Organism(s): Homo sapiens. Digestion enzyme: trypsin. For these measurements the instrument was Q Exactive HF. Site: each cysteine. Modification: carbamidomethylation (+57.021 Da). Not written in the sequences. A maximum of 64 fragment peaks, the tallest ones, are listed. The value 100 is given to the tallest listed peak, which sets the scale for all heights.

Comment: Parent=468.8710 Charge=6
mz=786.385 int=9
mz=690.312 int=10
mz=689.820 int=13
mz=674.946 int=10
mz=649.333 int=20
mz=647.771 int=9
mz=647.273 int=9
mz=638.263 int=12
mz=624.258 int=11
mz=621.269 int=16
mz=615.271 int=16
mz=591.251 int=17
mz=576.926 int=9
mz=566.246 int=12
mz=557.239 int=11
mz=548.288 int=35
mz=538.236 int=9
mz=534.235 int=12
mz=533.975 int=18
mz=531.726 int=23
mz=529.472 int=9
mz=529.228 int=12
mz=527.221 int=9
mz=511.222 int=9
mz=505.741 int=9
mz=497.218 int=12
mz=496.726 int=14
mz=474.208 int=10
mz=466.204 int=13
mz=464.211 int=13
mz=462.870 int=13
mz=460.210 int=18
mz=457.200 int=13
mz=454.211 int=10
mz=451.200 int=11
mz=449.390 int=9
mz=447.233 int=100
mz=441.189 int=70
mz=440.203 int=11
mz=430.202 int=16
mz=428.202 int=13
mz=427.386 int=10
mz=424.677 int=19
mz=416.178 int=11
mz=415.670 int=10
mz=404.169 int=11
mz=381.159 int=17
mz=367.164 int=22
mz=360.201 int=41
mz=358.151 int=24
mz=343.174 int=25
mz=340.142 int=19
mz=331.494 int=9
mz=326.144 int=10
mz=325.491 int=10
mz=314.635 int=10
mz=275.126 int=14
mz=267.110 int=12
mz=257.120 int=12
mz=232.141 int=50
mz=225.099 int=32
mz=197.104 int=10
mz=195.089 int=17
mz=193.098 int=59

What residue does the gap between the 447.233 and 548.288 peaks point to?
The residue mass of threonine (T) is 101.048, which matches the gap of 101.055.

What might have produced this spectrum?
GYHHEHSVDSSGHSGSHHSHTTSQGR [0.99]

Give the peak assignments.
a2 193.10
int GH 195.09
int HS-CO 197.10
int HS 225.10
y2 232.14
int HE 267.11
int HH 275.13
b3-H2O 340.14
y3-NH3 343.17
b3 358.15
y3 360.20
b6++ 381.16
int HHE 404.17
b7-H2O++ 415.67
b7++ 424.68
y8-H2O++ 428.20
y4-NH3 430.20
y4 447.23
y13+++ 460.21
b8++ 474.21
y9++ 505.74
b9++ 531.73
y5 548.29
y18+++ 621.27
b5 624.26
b12-H2O++ 638.26
b12++ 647.27
b12++ isotope 647.77
y6 649.33
b19+++ 674.95
y13++ 689.82
y7 786.39

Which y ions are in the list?
y2, y3, y4, y5, y6, y7, y9, y13 and y18.

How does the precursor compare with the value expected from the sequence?
The mass error is -2.5 ppm, as the calculated m/z is 468.8722.